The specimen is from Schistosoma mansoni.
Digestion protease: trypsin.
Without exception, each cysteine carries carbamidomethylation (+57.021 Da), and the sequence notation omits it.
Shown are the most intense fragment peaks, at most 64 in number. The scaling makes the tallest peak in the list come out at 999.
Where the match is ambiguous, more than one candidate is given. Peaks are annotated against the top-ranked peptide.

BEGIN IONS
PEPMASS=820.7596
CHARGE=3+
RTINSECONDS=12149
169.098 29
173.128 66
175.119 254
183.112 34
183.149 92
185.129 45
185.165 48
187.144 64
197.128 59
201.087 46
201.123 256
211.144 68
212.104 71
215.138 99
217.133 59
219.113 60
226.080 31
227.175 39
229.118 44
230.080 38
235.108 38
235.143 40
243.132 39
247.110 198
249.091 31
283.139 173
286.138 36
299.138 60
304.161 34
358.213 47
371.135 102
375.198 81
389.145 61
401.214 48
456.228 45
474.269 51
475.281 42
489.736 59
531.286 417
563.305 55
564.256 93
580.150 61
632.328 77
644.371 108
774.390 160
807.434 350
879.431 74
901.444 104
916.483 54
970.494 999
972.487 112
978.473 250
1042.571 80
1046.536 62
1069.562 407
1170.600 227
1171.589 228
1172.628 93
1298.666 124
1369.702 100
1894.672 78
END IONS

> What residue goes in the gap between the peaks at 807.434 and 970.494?
The gap is 163.060, which matches tyrosine (Y), residue mass 163.063.

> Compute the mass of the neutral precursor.
Evaluating 3 × (m/z − 1.00728) gives 2459.257 Da.

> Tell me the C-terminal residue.
The residue is arginine (R).

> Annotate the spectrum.
970.494 y8, 531.286 y5, 1069.562 y9, 807.434 y7, 201.123 int(TV), 175.119 y1, 978.473 b9, 1170.600 y10, 247.110 b2, 774.390 b7, 1298.666 y11, 644.371 y6, 1369.702 y12, 564.256 b5, 183.149 int(PL-CO), 375.198 y3, 211.144 int(PL), 173.128 int(TV-CO), 219.113 a2, 474.269 y4, 358.213 int(PLF), 201.087 int(AE), 185.129 int(IA), 304.161 y2, 183.112 b2-CH4SO, 169.098 int(AP)

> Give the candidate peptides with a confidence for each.
VM[Oxidation]VM[Oxidation]APLFGIAQTVYYLGVAER 0.99

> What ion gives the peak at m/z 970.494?
It is y8 at m/z 970.494: the last 8 residues (YYLGVAER), charge 1+.

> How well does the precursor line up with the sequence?
Theory gives m/z 820.7604; the error is then -0.9 ppm.

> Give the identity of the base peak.
The peak at m/z 970.494 is assigned to y8, which represents the last 8 residues (YYLGVAER), charge 1+.

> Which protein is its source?
Mitochondrial glutamate carrier 2 (G4VK90), residues 287 to 308.